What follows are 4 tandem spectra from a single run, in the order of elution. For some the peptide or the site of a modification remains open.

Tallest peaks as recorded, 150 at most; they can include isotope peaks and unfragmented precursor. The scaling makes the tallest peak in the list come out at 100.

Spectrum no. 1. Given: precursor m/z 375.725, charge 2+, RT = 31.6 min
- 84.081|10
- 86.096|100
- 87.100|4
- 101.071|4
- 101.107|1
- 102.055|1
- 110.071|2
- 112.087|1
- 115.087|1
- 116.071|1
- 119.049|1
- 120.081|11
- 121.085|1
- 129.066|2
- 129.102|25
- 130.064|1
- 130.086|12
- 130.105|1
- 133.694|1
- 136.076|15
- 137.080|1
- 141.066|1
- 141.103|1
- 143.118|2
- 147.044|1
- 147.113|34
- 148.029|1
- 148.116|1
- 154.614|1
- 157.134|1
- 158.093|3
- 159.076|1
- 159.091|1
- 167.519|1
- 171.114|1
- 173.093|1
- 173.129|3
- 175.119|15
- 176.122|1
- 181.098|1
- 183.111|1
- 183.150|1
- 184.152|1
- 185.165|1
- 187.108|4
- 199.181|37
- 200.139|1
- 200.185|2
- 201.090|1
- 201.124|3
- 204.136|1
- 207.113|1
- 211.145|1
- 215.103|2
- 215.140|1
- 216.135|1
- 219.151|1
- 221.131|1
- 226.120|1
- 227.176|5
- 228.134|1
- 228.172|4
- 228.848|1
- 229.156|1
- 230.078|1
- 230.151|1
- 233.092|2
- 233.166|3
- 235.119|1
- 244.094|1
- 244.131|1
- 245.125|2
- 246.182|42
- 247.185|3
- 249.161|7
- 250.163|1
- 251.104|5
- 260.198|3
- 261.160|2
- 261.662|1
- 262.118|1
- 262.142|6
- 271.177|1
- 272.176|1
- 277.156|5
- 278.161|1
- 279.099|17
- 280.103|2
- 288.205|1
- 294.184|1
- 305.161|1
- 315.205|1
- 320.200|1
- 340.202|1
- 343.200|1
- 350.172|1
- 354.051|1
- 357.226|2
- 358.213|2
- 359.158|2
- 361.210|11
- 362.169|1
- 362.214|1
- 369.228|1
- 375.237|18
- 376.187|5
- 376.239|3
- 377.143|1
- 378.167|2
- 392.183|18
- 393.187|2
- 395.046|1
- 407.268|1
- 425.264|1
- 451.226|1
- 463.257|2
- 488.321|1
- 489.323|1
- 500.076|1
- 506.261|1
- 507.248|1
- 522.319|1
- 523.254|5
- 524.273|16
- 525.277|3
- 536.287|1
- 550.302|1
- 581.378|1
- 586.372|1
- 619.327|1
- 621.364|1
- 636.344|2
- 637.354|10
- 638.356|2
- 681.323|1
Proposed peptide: not identified

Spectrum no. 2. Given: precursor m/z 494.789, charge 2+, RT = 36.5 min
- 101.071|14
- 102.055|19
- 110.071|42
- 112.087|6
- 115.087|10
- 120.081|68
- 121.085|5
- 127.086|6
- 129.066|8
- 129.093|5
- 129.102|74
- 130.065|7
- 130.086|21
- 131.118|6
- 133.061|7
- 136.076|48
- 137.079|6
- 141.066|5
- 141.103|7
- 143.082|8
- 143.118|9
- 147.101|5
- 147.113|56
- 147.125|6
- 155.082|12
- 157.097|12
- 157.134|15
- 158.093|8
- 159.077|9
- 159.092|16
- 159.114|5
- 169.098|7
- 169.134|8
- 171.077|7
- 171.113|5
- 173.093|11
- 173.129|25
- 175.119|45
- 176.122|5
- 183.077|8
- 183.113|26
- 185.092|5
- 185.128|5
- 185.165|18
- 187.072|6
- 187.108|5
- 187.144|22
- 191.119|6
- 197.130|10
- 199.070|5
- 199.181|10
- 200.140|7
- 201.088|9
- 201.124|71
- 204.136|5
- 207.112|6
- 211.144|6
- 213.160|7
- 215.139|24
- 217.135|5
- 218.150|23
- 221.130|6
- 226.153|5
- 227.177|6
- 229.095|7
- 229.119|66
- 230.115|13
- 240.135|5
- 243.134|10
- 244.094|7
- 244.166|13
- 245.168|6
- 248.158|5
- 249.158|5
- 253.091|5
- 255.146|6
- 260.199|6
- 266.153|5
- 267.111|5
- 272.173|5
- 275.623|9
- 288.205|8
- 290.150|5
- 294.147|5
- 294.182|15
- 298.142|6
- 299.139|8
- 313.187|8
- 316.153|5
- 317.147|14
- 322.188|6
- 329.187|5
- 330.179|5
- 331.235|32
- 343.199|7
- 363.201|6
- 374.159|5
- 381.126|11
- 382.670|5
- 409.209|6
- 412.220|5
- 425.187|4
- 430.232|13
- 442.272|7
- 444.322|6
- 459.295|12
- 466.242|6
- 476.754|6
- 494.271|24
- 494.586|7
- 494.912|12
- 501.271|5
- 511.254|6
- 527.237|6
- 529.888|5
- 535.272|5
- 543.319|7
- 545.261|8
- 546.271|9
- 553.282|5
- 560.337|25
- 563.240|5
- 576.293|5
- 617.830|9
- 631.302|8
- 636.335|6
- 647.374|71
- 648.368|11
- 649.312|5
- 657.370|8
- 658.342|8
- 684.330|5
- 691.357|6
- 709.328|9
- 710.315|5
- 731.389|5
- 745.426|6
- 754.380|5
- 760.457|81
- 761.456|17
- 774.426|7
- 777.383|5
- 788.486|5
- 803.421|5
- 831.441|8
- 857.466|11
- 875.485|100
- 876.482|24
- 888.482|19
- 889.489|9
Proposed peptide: IDLSTQLAK
Confidence: confident, 99%
Fragment matches:
immonium Q 101.071
y1-H2O 129.102
y1-NH3 130.086
y1 147.113
y2-H2O 200.140
a2 201.124
y2 218.150
b2 229.119
int. DLS-H2O 298.142
int. QLA 313.187
int. DLS 316.153
int. STQ 317.147
y3 331.235
int. TQL 343.199
int. LSTQ 430.232
y4 459.295
y5-NH3 543.319
y5 560.337
y6 647.374
b6 658.342
y7 760.457
y7 13C 761.456
y8-H2O 857.466
y8 875.485
y8 13C 876.482

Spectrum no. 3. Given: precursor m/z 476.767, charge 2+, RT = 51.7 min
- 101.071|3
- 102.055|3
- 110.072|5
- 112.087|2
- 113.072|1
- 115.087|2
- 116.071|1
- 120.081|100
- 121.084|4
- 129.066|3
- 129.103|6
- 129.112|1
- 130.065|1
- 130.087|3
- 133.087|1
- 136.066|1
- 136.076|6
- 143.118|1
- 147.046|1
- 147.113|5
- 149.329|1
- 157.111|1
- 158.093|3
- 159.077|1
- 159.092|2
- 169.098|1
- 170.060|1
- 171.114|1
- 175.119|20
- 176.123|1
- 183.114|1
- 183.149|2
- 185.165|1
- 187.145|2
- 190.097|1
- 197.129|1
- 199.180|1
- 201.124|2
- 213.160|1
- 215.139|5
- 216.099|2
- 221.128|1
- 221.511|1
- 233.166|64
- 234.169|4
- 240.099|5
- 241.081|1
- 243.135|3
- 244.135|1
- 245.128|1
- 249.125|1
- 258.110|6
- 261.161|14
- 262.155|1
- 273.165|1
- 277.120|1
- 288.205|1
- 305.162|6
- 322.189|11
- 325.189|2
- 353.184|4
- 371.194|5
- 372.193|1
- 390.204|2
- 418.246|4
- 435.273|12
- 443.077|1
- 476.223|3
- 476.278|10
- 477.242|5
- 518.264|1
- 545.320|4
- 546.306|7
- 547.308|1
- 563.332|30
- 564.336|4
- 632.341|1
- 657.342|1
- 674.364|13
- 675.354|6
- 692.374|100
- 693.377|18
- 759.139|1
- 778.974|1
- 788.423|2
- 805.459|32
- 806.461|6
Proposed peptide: FLEQIFR
Confidence: tentative, 45%
Alternatives: FLEQLFR - tentative, 45%
Fragment matches under the best match:
immonium Q 101.071
immonium E 102.055
immonium R-NH3 112.087
immonium F 120.081
immonium F 13C 121.084
y1-H2O 157.111
y1-NH3 158.093
y1 175.119
y1 13C 176.123
int. LE-CO 215.139
a2 233.166
a2 13C 234.169
int. EQ-H2O 240.099
int. LE 243.135
int. EQ 258.110
b2 261.161
y2-NH3 305.162
y2 322.189
int. LEQ-H2O 353.184
int. LEQ 371.194
int. LEQ 13C 372.193
b3 390.204
y3-NH3 418.246
y3 435.273
b4 518.264
y4-H2O 545.320
y4-NH3 546.306
y4-NH3 13C 547.308
y4 563.332
y4 13C 564.336
y5-H2O 674.364
y5-NH3 675.354
y5 692.374
y5 13C 693.377
y6 805.459
y6 13C 806.461

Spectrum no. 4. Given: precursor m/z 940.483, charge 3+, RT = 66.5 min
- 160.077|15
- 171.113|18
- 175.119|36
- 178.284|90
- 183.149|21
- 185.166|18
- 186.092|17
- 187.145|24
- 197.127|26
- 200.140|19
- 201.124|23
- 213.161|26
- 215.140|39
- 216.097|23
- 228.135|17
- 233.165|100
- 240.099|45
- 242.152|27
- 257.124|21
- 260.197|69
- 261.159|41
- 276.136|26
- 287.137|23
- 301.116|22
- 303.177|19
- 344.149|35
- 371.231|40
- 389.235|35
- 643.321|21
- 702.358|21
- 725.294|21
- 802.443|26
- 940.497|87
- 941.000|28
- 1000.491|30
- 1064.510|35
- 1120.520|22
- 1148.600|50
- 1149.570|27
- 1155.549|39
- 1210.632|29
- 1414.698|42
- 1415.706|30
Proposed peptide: no confident match

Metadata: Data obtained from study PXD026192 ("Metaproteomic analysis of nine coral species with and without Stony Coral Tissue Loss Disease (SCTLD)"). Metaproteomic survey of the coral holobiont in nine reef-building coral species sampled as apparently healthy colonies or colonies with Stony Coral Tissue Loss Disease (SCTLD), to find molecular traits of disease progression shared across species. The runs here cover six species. Recorded for this sample: organism: Pseudodiploria strigosa; material: coral nubbin (tissue with skeleton). The digestion used trypsin. Data were collected on Orbitrap Fusion Lumos.